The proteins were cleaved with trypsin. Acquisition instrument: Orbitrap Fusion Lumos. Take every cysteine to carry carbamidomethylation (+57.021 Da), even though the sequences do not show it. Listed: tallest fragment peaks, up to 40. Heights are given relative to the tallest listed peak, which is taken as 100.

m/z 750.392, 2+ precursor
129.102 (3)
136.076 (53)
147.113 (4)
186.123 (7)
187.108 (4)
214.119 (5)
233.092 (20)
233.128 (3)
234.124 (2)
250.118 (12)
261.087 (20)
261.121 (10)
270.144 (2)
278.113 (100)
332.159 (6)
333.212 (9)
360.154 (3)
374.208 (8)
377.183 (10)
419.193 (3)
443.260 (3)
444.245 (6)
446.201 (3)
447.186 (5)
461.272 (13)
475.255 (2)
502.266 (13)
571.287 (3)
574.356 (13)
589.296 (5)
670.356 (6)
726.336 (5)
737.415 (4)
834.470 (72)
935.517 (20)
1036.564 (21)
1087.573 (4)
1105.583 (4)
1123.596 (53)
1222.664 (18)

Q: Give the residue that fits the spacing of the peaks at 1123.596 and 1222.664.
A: Spacing 99.068 -> valine (V), residue mass 99.068.

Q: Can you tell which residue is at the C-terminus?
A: Residue: lysine (K).

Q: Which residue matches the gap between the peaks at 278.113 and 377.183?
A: The spacing comes out at 99.070. That corresponds to valine (V), residue mass 99.068.

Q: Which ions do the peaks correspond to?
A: 278.113 -> b2; 834.470 -> y7; 136.076 -> Imm-Y; 1123.596 -> y10; 1036.564 -> y9; 935.517 -> y8; 261.087 -> b2-17; 1222.664 -> y11; 502.266 -> int. PYLQ; 574.356 -> y5; 461.272 -> y4; 250.118 -> a2; 261.121 -> int. PY; 377.183 -> b3; 333.212 -> y3; 374.208 -> int. PYL; 186.123 -> int. NV-28; 444.245 -> y4-17; 589.296 -> int. PYLQS; 214.119 -> int. NV; 447.186 -> b4-17; 1105.583 -> y10-18; 147.113 -> y1; 737.415 -> y6; 187.108 -> int. VS; 443.260 -> y4-18; 233.128 -> int. PY-28; 360.154 -> b3-17; 129.102 -> y1-18; 446.201 -> b4-18; 475.255 -> int. TPYL

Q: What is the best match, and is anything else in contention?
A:
1) YNVSTTPYLQSVK (confident)

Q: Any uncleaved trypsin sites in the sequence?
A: Missed cleavages: none.

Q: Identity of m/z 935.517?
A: mz=935.517; ion=y8; description=the last 8 residues (TPYLQSVK), charge 1+

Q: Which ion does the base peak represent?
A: Peak at m/z 278.113, assigned b2: the first 2 residues (YN), charge 1+.